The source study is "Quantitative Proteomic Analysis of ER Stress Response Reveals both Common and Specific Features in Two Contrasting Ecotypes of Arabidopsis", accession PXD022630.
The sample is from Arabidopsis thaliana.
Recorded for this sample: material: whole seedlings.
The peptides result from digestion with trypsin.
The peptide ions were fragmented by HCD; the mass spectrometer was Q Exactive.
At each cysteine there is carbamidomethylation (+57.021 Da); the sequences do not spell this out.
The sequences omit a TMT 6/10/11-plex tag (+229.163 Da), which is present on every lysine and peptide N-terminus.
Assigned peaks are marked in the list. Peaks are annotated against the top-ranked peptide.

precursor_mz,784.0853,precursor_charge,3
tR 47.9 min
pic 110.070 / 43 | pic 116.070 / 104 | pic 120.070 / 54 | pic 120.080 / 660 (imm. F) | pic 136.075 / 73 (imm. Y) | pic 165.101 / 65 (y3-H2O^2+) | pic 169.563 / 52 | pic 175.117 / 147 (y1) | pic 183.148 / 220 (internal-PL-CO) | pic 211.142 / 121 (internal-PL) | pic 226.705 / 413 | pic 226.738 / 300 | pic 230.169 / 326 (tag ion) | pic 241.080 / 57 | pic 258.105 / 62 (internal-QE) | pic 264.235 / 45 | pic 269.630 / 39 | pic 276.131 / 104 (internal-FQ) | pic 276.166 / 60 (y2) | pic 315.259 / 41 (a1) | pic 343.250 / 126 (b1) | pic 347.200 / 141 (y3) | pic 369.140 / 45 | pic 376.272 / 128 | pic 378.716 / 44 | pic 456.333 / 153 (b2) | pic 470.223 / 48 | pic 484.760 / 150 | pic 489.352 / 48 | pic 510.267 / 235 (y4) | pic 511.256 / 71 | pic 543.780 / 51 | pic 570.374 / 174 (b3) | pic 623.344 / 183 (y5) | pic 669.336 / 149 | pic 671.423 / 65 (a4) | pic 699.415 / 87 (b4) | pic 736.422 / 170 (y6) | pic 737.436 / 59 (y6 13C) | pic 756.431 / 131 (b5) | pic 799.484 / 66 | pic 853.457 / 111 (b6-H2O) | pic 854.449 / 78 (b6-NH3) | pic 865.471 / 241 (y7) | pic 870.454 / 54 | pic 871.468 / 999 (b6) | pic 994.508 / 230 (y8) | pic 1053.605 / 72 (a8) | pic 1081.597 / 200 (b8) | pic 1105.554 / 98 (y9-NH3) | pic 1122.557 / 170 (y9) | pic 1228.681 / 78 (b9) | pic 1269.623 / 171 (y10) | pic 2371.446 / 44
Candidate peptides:
1. LLNEGDPLFQEEILYATR, almost certain, 99%
PTMs: only the fixed ones
Formula: C104[13C]4H169N24[15N]O33
Precursor mass error: -3.3 ppm
Bond coverage: 16 of 17
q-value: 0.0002
Observed mass: 2349.234 Da
Order not shown by the fragments: P7-L8